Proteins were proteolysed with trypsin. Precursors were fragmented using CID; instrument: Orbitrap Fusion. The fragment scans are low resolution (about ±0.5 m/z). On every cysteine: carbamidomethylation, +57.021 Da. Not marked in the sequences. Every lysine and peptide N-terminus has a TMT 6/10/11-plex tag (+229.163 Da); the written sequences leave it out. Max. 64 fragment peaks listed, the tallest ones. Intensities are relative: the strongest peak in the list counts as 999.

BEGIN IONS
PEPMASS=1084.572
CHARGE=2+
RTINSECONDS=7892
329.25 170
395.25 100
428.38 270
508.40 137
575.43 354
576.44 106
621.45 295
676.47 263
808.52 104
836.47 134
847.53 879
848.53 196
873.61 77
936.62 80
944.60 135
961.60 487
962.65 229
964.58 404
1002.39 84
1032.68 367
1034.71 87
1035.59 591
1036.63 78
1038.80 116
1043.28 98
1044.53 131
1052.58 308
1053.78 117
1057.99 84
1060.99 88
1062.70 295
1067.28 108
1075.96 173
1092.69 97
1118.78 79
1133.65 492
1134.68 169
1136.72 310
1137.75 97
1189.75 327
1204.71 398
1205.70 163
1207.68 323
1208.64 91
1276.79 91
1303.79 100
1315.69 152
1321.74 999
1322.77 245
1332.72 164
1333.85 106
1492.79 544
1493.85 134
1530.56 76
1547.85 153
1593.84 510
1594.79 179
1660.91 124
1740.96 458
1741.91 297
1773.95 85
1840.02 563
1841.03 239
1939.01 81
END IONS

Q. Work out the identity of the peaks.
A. 395.25 (y3); 508.40 (y4); 621.45 (y5); 847.53 (y7); 961.60 (y8); 1032.68 (y9); 1133.65 (y10); 1204.71 (y11); 1332.72 (y12); 1492.79 (y13); 1593.84 (y14); 1740.96 (y15); 1840.02 (y16); 329.25 (b1); 428.38 (b2); 575.43 (b3); 676.47 (b4); 836.47 (b5); 964.58 (b6); 1035.59 (b7); 1136.72 (b8); 1207.68 (b9); 1321.74 (b10); 1547.85 (b12); 1660.91 (b13); 1773.95 (b14); 944.60 (y8-NH3); 1315.69 (y12-NH3); 1118.78 (b8-H2O); 1189.75 (b9-H2O); 1303.79 (b10-H2O); 808.52 (a5); 936.62 (a6); 1075.96 (p-H2O++); 576.44 (b3 13C); 848.53 (y7 13C); 962.65 (y8 13C); 1036.63 (b7 13C); 1134.68 (y10 13C); 1137.75 (b8 13C); 1205.70 (y11 13C); 1208.64 (b9 13C); 1322.77 (b10 13C); 1333.85 (y12 13C); 1493.85 (y13 13C); 1594.79 (y14 13C); 1741.91 (y15 13C); 1841.03 (y16 13C)

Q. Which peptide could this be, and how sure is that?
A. VVFTCQATANPEILGYR - 99%

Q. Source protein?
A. Kin of IRRE-like protein 1 (KIRREL1, Q96J84), residues 240 to 256.